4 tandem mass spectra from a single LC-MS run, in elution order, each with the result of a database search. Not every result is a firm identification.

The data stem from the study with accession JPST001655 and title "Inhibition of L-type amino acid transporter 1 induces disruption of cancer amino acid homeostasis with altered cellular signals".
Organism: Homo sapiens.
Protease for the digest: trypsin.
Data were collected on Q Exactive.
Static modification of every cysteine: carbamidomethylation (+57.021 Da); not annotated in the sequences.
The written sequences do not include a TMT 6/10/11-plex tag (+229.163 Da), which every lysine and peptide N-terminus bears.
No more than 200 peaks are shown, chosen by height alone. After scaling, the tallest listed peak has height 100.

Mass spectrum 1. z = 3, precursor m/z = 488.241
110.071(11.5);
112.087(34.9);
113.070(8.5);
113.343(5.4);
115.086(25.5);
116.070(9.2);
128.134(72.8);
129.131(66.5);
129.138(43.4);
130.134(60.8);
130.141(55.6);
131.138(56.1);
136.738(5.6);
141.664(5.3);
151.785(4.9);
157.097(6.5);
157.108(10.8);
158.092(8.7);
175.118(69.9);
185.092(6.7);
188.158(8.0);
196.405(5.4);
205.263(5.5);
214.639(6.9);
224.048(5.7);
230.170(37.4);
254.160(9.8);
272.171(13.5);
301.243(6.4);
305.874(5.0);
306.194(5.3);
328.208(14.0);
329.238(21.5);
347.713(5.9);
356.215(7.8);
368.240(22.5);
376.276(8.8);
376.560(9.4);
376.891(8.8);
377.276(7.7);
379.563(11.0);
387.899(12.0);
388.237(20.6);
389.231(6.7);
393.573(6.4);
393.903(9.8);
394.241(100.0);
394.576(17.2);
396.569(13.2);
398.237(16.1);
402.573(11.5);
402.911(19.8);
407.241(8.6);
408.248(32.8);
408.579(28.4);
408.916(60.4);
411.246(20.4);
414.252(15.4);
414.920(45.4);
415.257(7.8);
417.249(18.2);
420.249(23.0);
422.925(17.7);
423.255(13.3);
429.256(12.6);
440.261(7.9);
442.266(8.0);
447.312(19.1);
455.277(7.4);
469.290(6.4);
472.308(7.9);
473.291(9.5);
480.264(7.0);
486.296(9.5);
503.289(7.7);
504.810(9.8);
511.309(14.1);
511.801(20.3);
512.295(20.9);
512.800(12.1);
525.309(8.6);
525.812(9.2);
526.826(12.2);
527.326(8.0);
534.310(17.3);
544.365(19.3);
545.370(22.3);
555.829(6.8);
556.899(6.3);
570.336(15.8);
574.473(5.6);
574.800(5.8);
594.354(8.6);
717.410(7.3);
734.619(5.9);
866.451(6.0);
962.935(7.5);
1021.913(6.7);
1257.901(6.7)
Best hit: no confident match

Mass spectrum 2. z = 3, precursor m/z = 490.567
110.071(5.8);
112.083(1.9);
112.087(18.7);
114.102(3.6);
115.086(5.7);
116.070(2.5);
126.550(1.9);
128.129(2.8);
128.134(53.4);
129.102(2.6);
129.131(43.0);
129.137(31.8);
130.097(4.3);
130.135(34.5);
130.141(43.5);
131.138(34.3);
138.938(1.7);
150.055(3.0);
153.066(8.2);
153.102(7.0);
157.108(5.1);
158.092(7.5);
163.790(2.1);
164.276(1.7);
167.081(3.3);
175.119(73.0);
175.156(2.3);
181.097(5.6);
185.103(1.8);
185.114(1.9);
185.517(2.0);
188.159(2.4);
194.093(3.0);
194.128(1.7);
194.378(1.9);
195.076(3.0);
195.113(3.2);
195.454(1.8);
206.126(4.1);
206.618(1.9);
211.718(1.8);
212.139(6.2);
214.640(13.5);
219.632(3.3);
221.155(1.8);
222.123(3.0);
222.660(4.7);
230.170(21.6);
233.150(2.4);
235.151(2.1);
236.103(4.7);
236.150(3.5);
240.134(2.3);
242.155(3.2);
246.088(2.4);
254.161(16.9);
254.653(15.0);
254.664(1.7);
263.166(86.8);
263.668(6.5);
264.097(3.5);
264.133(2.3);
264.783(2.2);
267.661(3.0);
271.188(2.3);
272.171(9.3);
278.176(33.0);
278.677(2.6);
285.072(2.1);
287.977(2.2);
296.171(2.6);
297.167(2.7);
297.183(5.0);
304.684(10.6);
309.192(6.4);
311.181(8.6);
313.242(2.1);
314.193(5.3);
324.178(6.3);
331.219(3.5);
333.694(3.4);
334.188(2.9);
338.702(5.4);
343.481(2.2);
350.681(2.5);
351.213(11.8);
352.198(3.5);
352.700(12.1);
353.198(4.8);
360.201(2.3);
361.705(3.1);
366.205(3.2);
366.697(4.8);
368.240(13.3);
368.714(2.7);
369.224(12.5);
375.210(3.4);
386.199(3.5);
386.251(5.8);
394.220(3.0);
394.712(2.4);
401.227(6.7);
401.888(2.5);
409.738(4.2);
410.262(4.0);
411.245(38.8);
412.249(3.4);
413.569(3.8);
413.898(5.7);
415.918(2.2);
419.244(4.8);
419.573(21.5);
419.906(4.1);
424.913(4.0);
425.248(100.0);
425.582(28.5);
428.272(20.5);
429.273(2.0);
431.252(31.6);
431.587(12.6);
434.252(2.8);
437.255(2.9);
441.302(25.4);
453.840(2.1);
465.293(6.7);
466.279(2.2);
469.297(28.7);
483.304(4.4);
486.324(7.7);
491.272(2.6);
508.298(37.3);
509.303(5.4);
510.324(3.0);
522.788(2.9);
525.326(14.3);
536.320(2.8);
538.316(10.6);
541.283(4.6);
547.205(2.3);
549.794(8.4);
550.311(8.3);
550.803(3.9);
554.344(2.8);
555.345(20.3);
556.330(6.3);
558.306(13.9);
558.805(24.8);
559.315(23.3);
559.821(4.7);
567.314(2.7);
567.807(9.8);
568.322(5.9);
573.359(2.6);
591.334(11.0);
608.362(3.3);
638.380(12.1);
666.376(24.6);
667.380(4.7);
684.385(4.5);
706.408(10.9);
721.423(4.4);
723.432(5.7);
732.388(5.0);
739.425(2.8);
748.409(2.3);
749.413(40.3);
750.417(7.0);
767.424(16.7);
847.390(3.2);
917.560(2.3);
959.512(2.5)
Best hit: not identified

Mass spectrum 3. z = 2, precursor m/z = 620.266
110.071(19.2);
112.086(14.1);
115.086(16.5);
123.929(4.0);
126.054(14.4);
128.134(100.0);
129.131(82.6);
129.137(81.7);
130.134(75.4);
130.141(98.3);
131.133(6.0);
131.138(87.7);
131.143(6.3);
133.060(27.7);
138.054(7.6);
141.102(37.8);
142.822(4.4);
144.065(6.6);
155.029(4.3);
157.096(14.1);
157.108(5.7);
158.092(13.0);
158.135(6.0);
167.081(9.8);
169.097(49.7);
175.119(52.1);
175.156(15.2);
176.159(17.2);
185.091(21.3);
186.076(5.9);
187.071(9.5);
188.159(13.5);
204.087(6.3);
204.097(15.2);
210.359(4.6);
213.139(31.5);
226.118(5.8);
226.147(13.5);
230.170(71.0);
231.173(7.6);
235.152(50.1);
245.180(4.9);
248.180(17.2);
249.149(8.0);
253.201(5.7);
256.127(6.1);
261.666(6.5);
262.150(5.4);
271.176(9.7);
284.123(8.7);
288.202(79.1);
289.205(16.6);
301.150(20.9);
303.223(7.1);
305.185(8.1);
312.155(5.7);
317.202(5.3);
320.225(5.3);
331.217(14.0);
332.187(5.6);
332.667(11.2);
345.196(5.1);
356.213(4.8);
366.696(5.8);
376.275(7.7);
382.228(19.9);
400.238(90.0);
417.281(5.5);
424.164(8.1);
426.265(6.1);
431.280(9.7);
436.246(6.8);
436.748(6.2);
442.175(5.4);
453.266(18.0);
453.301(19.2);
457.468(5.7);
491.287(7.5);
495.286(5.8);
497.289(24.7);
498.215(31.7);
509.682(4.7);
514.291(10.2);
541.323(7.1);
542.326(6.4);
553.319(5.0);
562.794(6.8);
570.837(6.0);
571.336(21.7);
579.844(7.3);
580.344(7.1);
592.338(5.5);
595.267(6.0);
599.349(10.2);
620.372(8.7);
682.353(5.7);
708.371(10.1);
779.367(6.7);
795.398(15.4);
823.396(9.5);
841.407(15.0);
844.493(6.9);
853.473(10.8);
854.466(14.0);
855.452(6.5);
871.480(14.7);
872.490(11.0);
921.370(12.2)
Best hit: unknown

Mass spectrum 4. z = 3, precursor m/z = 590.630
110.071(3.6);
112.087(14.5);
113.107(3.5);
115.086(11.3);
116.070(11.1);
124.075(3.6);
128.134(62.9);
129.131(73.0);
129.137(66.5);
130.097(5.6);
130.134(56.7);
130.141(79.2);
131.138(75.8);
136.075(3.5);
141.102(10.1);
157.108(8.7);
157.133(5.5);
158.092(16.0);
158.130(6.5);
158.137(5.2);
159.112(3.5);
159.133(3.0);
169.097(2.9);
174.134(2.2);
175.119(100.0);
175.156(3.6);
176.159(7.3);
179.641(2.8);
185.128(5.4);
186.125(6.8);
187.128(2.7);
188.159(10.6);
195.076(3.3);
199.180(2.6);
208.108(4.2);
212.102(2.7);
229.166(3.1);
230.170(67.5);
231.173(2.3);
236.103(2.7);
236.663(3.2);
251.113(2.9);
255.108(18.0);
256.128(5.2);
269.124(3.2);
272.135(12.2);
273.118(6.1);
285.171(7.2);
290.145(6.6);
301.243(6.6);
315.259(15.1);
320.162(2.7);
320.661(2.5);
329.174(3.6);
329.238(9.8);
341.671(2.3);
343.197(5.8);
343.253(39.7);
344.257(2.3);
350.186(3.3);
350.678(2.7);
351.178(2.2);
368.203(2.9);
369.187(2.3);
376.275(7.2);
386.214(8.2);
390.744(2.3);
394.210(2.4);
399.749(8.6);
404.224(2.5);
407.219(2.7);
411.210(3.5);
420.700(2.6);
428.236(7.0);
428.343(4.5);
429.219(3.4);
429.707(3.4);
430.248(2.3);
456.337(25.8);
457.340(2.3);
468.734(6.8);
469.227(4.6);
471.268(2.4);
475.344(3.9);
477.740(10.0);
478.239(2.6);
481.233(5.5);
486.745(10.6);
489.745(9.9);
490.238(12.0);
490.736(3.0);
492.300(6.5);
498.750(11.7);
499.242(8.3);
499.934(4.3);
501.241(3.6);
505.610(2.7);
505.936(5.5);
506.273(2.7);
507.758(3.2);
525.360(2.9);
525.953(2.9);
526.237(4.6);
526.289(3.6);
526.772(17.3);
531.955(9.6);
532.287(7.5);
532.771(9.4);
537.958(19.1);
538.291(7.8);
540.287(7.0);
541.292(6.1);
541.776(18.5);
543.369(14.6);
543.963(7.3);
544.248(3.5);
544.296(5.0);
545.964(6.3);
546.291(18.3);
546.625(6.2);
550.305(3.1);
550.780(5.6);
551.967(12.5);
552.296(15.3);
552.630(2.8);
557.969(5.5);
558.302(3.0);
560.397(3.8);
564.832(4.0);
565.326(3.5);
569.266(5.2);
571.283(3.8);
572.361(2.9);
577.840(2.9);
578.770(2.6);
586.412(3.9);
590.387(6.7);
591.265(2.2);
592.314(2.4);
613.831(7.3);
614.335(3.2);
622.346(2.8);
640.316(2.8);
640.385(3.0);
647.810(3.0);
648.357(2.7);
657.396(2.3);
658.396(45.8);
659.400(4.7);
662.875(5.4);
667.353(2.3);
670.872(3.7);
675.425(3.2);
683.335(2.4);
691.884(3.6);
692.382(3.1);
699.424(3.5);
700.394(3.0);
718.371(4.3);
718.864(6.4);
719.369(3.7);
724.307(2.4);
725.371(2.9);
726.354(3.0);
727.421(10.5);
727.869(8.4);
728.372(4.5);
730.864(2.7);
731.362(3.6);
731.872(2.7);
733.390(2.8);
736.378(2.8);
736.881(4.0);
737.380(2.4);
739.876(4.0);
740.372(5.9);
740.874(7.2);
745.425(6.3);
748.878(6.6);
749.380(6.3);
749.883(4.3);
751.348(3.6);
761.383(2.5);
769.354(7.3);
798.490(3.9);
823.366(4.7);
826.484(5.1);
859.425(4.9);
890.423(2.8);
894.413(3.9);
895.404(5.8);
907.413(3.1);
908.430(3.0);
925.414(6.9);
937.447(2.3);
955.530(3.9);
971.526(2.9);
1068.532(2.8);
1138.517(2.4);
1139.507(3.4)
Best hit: LISDS[Phospho]VERDRDR
Match confidence: 99%
Could also be: none
Fragment matches:
112.087  immonium R-NH3
128.134  reporter ion
129.131  reporter ion
129.137  reporter ion
130.134  reporter ion
130.141  reporter ion
131.138  reporter ion
157.108  y1-H2O
158.092  y1-NH3
175.119  y1
230.170  tag ion
231.173  tag ion iso1
272.135  y2-H2O
273.118  y2-NH3
290.145  y2
315.259  a1
343.253  b1
344.257  b1 iso1
350.186  y5-H2O^2
350.678  y5-NH3^2
351.178  y5-NH3^2 iso1
428.236  y3-H2O
428.343  a2
429.219  y3-NH3
456.337  b2
457.340  b2 iso1
507.758  y8-H3PO4^2
525.360  b3-H2O
543.369  b3
544.248  y4-NH3
557.969  prec-H3PO4^3
558.302  prec-H3PO4^3 iso1
613.831  b9-H3PO4^2
614.335  b9-H3PO4^2 iso1
640.385  b4-H2O
658.396  b4
659.400  b4 iso1
691.884  b10-H3PO4^2
692.382  b10-H3PO4^2 iso1
727.421  b5-H3PO4
740.874  b10^2
826.484  b6-H3PO4
955.530  b7-H3PO4